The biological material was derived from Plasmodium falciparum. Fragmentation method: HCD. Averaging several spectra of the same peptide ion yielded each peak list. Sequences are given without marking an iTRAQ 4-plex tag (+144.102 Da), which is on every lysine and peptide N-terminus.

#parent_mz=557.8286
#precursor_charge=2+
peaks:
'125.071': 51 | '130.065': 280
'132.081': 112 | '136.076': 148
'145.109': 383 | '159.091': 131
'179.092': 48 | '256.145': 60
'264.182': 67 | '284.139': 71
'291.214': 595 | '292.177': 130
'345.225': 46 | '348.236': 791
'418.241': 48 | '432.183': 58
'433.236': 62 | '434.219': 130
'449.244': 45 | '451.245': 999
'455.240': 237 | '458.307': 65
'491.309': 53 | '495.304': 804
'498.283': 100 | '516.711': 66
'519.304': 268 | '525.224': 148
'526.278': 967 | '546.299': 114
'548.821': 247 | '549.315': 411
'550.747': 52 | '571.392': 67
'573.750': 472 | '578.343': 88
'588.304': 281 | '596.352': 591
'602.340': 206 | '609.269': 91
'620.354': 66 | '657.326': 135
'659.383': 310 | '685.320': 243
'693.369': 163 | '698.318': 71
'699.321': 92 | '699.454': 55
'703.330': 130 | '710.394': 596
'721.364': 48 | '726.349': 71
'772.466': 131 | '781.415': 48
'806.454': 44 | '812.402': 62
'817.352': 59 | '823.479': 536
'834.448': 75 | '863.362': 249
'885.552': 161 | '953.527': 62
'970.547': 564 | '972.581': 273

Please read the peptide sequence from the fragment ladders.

The precursor ion (m/z 557.8286, charge 2+) has a neutral mass of 1113.643 Da.

y series from the C-terminal end, starting value H2O + H+ (19.018):
y1 291.214: +272.196 = K(+144.10)
y2 348.236: +57.022 = G
y3 495.304: +147.068 = F
y4 596.352: +101.048 = T
y5 710.394: +114.042 = N
y6 823.479: +113.085 = L/I
From the final y ion to the full peptide (MH+): 291.17 = F with the terminal +144.10

b-ion series, N-terminus onward, starting at 1.007 (a proton):
b1 292.177: +291.170 = F with the terminal +144.10
b3 519.304: +227.127 = a gap, perhaps A + R, or L/I + N, or Q + V
b4 620.354: +101.050 = T
From the final b ion to the whole peptide (MH+ minus water): 476.29 = an open gap

Peptide matched to the spectrum: FLNTFGK, computed mass 1113.643 Da. The masses do not tell L from I, so that choice is not read from the ladders.

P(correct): 99%
Ions assigned: y3 (495.304) | y2 (348.236) | y5 (710.394) | y1 (291.214) | y4 (596.352) | y6 (823.479) | precursor-NH3²⁺ (549.315) | whole tag (145.109) | b3 (519.304) | precursor-H2O²⁺ (548.821) | b4-H2O (602.340) | y5-NH3 (693.369) | b1 (292.177) | y4-H2O (578.343) | a1 (264.182) | b4 (620.354) | a3 (491.309)